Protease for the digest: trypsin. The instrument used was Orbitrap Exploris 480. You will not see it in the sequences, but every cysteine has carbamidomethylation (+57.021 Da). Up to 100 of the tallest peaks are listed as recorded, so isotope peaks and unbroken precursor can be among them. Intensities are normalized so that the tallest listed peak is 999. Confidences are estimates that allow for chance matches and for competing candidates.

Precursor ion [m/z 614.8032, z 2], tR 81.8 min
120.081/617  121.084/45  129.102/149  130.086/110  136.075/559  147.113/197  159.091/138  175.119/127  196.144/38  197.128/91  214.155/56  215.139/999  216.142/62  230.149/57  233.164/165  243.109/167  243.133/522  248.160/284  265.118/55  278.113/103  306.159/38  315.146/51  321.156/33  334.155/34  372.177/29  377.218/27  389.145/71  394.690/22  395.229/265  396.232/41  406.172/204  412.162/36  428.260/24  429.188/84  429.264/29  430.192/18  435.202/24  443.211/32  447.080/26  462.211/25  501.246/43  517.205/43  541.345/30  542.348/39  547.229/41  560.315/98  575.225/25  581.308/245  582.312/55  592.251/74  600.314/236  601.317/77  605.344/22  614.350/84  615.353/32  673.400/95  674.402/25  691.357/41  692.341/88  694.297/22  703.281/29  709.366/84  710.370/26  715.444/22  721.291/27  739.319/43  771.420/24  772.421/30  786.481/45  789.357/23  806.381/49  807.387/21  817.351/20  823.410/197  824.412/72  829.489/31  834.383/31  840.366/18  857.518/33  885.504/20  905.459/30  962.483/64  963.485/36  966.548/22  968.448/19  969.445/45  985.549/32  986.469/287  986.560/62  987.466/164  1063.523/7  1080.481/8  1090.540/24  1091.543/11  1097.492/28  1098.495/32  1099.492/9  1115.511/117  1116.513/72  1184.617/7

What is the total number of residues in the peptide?
Residues: 9.

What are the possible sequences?
- LEYNQWFTK - 99%

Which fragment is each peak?
y1: 147.113
y2: 248.160
y3: 395.229
y4: 581.308
y5: 709.366
y6: 823.410
y7: 986.469
y8: 1115.511
b2: 243.133
b6: 834.383
y1-H2O: 129.102
y1-NH3: 130.086
y2-H2O: 230.149
y3-H2O: 377.218
y5-H2O: 691.357
y5-NH3: 692.341
y6-NH3: 806.381
y7-NH3: 969.445
y8-NH3: 1098.495
b6-NH3: 817.351
a2: 215.139
NQ internal: 243.109
YN internal: 278.113
WF-CO internal: 306.159
QW internal: 315.146
WF internal: 334.155
YNQ internal: 406.172
NQW internal: 429.188
WFT internal: 435.202
QWF internal: 462.211
YNQW internal: 592.251
Imm-F: 120.081
Imm-Y: 136.075
Imm-W: 159.091
Imm-F isotope: 121.084
a2 isotope: 216.142
y3 isotope: 396.232
NQW internal isotope: 430.192
y4 isotope: 582.312
y5 isotope: 710.370
y6-NH3 isotope: 807.387
y6 isotope: 824.412
y7 isotope: 987.466
y8-NH3 isotope: 1099.492
y8 isotope: 1116.513

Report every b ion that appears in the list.
b2 and b6.